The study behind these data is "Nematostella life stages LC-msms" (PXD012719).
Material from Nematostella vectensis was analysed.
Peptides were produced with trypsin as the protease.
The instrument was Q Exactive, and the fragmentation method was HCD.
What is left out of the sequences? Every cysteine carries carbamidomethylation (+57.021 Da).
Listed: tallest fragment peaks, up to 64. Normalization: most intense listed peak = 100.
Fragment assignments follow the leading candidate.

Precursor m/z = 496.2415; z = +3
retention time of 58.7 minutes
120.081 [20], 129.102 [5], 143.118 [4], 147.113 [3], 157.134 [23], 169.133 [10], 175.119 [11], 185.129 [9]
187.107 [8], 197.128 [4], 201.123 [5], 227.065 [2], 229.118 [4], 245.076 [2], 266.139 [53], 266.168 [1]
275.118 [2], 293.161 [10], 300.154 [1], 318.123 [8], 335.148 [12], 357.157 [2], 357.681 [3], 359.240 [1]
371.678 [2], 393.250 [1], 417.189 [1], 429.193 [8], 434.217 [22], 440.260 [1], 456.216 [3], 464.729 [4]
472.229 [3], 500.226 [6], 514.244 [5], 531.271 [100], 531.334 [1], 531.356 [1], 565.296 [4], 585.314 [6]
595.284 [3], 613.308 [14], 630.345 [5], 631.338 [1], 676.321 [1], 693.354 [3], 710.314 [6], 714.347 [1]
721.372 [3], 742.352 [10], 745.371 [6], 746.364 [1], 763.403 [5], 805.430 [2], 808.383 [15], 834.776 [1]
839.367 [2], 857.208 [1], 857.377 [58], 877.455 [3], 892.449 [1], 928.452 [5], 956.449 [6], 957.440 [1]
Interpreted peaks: -
Hits: unknown